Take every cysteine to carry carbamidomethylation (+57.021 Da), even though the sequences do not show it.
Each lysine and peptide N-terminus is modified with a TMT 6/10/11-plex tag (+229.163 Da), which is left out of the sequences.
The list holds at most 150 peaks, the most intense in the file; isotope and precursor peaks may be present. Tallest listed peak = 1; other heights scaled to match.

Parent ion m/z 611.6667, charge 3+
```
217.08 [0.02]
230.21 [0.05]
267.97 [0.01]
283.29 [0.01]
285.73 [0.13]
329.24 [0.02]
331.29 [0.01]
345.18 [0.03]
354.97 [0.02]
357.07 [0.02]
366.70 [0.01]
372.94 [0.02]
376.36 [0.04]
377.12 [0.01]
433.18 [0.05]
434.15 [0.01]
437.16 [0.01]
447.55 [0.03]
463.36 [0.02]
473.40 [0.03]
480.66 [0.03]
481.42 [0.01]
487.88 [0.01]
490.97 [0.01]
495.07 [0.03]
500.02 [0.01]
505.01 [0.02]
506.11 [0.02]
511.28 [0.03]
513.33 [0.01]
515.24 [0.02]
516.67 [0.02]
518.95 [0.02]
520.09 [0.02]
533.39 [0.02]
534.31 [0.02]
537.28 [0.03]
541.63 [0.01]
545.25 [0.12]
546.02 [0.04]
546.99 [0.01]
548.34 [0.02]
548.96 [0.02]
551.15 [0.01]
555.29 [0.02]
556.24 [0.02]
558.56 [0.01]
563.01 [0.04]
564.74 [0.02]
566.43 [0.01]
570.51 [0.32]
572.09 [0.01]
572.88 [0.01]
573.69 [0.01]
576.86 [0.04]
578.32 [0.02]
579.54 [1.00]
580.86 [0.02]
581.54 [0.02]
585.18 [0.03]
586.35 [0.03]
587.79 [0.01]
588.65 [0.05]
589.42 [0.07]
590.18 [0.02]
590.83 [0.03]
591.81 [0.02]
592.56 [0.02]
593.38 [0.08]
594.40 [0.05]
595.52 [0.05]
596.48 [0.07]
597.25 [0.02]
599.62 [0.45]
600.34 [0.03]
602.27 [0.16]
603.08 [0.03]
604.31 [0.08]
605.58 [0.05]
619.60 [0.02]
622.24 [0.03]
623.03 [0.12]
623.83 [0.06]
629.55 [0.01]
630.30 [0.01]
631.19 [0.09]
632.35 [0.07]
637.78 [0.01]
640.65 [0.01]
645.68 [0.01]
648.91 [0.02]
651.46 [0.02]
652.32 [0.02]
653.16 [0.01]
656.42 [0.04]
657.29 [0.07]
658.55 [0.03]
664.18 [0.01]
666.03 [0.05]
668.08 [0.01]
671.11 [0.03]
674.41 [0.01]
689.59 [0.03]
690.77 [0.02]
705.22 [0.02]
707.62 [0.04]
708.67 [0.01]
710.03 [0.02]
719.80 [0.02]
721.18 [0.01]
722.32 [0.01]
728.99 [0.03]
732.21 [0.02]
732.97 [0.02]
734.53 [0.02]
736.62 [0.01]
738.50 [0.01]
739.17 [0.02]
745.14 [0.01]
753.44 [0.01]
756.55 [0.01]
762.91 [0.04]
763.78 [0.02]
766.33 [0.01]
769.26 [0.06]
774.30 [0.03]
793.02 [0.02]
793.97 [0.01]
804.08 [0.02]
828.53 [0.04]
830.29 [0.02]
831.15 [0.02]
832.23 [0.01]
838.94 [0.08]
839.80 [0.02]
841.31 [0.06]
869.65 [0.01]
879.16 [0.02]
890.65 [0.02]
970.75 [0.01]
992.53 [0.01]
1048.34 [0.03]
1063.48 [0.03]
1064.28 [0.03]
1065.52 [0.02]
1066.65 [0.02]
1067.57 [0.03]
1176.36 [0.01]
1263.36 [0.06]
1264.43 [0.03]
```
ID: LCPSSVDTSSPPK (very likely)
Modifications: only the fixed ones; Theoretical neutral mass: 1831.9755 Da; Bond coverage: 6 of 12; Organism: Mus musculus; Precursor neutral mass: 1831.978 Da; Stretches of unproven order: L1-P3, D7-T8, P11-K13
Peak labels:
m/z 579.54: b9-H2O^2
m/z 570.51: y3
m/z 285.73: y3^2
m/z 623.03: b10-H2O^2
m/z 545.25: b8^2
m/z 657.29: y4
m/z 600.34: b3
m/z 480.66: y7^2
m/z 774.30: b5

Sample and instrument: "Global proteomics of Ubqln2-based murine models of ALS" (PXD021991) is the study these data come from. The study's record names Homo sapiens and Mus musculus. Sample conditions: material: hippocampus; tmt channels: Ubqln2 knockout and wild type littermates mixed; method: TMT10-plex SPS-MS3, Orbitrap Fusion; fraction: 8. The proteins underwent trypsin digestion. Peptide fragmentation: CID. MS2 resolution: low (0.5 m/z tolerance).